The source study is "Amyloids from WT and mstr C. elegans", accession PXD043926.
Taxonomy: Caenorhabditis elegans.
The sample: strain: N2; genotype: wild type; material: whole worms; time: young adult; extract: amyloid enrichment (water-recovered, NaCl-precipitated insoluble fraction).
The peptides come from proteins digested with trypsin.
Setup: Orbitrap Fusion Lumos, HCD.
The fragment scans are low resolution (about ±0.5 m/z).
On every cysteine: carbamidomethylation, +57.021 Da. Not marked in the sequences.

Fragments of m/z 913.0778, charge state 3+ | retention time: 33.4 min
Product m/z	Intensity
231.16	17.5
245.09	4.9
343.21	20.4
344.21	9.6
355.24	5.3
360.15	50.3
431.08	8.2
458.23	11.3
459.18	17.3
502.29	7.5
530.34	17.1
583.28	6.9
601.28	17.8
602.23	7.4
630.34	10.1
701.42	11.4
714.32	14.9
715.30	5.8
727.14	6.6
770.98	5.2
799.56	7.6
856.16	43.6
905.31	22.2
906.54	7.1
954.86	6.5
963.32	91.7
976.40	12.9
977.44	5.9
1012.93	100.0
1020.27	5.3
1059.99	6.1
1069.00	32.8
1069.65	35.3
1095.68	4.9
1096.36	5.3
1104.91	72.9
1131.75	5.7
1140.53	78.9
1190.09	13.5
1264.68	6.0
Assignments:
- 343.21: y3
- 458.23: y4
- 630.34: y6
- 701.42: y7
- 905.31: y9
- 976.40: y10
- 1264.68: y12
- 727.14: y14²⁺
- 856.16: y17²⁺
- 963.32: y19²⁺
- 1012.93: y20²⁺
- 1069.00: y21²⁺
- 1104.91: y22²⁺
- 231.16: b2
- 360.15: b3
- 459.18: b4
- 530.34: b5
- 601.28: b6
- 714.32: b7
- 1059.99: y21-H2O²⁺
- 1095.68: y22-H2O²⁺
- 583.28: b6-H2O
- 502.29: a5
- 1140.53: b23²⁺ or y23²⁺
- 602.23: b6 M+1
- 715.30: b7 M+1
- 977.44: y10 M+1
ID: DDEVAALVVDNGSGMCKAGFAGDDAPR (secure)
Chemical formula: C112H177N33O43S2
Theoretical neutral mass: 2736.2119 Da
Precursor mass error: -0.1 ppm
Share of listed intensity explained: 85%
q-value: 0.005